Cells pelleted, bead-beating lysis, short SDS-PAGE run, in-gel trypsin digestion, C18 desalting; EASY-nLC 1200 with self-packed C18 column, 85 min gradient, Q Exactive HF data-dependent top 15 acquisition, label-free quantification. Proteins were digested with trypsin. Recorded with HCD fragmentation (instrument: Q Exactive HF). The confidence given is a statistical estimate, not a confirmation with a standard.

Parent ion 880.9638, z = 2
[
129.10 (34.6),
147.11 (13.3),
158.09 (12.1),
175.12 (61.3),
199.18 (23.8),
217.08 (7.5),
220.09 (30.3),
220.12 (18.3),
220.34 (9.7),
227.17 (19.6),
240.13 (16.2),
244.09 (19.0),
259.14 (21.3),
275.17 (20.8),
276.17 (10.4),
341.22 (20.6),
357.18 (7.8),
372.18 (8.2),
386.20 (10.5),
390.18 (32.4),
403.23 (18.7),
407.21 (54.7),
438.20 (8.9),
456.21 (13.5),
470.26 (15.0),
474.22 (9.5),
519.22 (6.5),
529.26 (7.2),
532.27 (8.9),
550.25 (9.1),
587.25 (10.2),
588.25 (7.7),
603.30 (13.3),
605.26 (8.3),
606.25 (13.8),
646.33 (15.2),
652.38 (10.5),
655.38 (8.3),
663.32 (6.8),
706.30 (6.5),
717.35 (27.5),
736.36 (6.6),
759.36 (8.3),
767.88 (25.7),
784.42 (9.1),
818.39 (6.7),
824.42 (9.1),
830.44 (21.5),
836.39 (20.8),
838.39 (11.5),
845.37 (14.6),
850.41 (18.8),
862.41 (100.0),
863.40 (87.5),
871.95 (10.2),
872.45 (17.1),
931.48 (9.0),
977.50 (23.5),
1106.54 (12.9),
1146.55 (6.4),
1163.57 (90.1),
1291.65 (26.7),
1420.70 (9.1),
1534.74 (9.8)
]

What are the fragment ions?
129.10 y(1)-H2O, 147.11 y(1), 199.18 a(2), 227.17 b(2), 244.09 int NE, 275.17 y(3), 341.22 b(3), 357.18 int LNE, 386.20 y(4)-NH3, 403.23 y(4), 407.21 y(8)-NH3(2+), 470.26 b(4), 532.27 y(5), 603.30 y(6), 646.33 y(12)(2+), 655.38 b(6), 717.35 y(7), 759.36 y(14)-NH3(2+), 767.88 y(14)(2+), 784.42 b(7), 824.42 y(15)(2+), 830.44 y(8), 871.95 precursor-H2O(2+), 872.45 precursor-NH3(2+), 931.48 b(8), 977.50 y(9), 1106.54 y(10), 1146.55 y(11)-NH3, 1163.57 y(11), 1291.65 y(12), 1420.70 y(13), 1534.74 y(14)

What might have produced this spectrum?
LLNEKGEFLNAEQGAK, probability 0.99

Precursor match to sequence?
Theoretical m/z = 880.9625, thus error = +1.5 ppm.

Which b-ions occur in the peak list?
b2, b3, b4, b6, b7 and b8.

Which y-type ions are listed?
y1, y3, y4, y5, y6, y7, y8, y9, y10, y11, y12, y13, y14 and y15.

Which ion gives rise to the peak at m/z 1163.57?
m/z 1163.57, ion y(11), the last 11 residues (GEFLNAEQGAK), charge 1+.